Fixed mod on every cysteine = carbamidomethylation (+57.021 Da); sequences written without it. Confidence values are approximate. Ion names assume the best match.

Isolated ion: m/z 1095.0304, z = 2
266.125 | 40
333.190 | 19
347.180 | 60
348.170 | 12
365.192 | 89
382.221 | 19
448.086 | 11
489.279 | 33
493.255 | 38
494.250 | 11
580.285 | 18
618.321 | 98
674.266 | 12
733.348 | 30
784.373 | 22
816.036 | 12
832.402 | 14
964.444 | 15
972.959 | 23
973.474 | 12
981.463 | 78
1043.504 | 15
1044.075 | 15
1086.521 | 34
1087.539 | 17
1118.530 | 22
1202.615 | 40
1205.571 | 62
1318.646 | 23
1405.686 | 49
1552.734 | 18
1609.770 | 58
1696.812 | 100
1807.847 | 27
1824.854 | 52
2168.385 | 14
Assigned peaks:
333.190	y3 +RSA
489.279	y5 +GV
618.321	y6 +E
733.348	y7 +D
832.402	y8 +V
1118.530	y11 +GTQ
1205.571	y12 +S
1318.646	y13 +L
1405.686	y14 +S
1552.734	y15 +F
1609.770	y16 +G
1696.812	y17 +S
1824.854	y18 +Q
981.463	y19^2 +H
365.192	b3 +NLH
493.255	b4 +Q
580.285	b5 +S
784.373	b7 +GF
1043.504	y10-18
1807.847	y18-17
972.959	y19-17^2
347.180	b3-18
348.170	b3-17
1086.521	precursor-17^2
266.125	internal-HQ
Rank 1: NLHQSGFSLSGTQVDEGVRSA - 0.99
Modified residues: none | Calculated monoisotopic mass: 2188.0509 Da | Cleavages seen: 14 of 20 | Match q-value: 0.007 | Protein's organism: Mus musculus | Cleavage: one end was not made by the enzyme

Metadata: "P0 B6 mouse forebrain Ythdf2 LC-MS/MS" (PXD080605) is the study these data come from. The sample derives from Mus musculus. Cleaved with trypsin. Recorded with HCD fragmentation (instrument: Q Exactive Plus).